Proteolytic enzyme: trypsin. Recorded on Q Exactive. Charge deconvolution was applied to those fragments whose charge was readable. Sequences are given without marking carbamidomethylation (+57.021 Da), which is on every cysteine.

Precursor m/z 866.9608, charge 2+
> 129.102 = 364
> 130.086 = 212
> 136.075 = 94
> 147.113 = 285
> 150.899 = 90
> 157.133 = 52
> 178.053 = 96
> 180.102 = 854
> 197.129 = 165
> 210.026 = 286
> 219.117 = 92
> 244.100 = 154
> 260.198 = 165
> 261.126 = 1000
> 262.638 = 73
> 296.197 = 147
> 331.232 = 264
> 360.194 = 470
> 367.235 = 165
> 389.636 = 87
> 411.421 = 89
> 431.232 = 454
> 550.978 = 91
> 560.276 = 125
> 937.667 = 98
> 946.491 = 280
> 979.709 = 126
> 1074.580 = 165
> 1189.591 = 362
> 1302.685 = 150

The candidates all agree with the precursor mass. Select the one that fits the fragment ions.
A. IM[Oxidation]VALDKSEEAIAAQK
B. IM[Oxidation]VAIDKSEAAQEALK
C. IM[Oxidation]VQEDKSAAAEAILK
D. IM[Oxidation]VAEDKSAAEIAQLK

B, sequence IM[Oxidation]VAIDKSEAAQEALK.

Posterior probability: 0.99
Interpreted peaks: 147.11 is y(1); 260.20 is y(2); 331.23 is y(3); 946.49 is y(9); 1074.58 is y(10); 1189.59 is y(11); 1302.69 is y(12); 261.13 is b(2); 360.19 is b(3); 431.23 is b(4); 129.10 is y(1)-H2O; 130.09 is y(1)-NH3; 197.13 is b(2)-CH4SO; 296.20 is b(3)-CH4SO; 367.24 is b(4)-CH4SO